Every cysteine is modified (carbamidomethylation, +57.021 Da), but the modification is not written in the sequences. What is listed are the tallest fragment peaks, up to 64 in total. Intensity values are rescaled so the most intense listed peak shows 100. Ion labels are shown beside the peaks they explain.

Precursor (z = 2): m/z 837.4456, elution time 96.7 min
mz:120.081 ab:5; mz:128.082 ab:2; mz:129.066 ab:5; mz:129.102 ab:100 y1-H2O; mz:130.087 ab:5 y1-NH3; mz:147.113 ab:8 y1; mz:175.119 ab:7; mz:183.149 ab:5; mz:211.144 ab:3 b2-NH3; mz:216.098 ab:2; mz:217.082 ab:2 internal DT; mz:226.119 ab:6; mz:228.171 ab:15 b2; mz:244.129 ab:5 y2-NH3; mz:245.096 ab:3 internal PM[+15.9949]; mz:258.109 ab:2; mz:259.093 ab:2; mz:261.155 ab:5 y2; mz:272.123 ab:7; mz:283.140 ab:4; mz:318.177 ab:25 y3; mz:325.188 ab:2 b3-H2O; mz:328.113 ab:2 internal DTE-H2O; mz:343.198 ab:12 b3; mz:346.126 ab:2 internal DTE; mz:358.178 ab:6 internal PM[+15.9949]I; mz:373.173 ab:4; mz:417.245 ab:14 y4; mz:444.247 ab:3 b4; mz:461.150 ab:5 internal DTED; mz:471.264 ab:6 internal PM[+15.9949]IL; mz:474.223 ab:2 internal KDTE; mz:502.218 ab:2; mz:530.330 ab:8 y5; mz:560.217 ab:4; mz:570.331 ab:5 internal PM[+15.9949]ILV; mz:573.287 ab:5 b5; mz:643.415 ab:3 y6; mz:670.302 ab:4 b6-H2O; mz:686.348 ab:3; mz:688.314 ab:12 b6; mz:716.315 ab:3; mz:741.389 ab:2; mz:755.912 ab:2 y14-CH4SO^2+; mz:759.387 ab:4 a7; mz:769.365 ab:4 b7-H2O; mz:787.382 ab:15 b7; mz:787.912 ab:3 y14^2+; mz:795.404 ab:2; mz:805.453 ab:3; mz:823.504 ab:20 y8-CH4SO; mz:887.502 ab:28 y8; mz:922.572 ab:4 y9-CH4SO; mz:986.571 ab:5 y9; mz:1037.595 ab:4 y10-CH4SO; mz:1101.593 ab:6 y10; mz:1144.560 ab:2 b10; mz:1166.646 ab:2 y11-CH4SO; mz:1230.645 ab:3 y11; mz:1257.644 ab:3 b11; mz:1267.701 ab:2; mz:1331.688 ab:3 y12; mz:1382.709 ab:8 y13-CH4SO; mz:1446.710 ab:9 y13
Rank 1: VKDTEDVPM[+15.9949]ILVGNK
Probability: 99%
Modifications: oxidation on M9 | Error: +3.6 ppm | Share of listed intensity explained: 84% | Bonds covered: 13 of 14 | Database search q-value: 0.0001 | Observed mass: 1672.877 Da | Order taken from the database: P8-M9

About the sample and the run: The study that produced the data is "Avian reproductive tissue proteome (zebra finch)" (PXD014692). Sample: Taeniopygia guttata. Sample details: run type: fraction series; extract: RIPA buffer protein extract, SDS-PAGE in-gel tryptic digest. The enzyme used for digestion was trypsin. Tandem mass spectra were obtained on Q Exactive by means of HCD fragmentation.